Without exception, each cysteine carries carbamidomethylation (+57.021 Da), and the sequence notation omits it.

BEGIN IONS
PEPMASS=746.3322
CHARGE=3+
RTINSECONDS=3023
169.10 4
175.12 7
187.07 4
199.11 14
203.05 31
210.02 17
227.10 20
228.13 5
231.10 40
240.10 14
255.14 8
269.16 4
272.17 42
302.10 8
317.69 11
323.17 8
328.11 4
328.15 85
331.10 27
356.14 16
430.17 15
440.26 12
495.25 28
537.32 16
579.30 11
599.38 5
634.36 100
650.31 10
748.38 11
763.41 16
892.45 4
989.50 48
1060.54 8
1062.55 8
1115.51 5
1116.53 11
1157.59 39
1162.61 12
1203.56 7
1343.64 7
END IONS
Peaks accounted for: {"175.12": "y1", "272.17": "y2", "440.26": "y4", "537.32": "y5", "269.16": "y5^2+", "634.36": "y6", "317.69": "y6^2+", "763.41": "y7", "892.45": "y8", "989.50": "y9", "495.25": "y9^2+", "1060.54": "y10", "1157.59": "y11", "579.30": "y11^2+", "203.05": "b1", "331.10": "b2", "430.17": "b3", "255.14": "y2-NH3", "169.10": "internal-PA", "187.07": "internal-GE", "199.11": "internal-EP-CO", "227.10": "internal-EP", "228.13": "internal-QV", "302.10": "internal-GED", "356.14": "internal-PEE"}
Peptide matches:
#1 [Acetyl]-CQVGEDYGEPAPEEPPPAPR (prob. 0.99)
PTMs: acetylation on the N-terminus; Elemental formula: C96H141N25O35S; Monoisotopic mass: 2235.9743 Da; Matched intensity: 67%; Bond coverage: 13 of 19; Source protein: Cytoplasmic tRNA 2-thiolation protein 2 (CTU2, Q2VPK5); Species: Homo sapiens; Precursor neutral mass: 2235.975 Da; Residues the ladder does not order: G4-E9, P17-A18

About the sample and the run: Source species: Homo sapiens. Recorded for this sample: strain: HEK-293; material: cells; method: Q Exactive shotgun LC-MS/MS. The sample was digested using trypsin. Note that fragmentation was by HCD.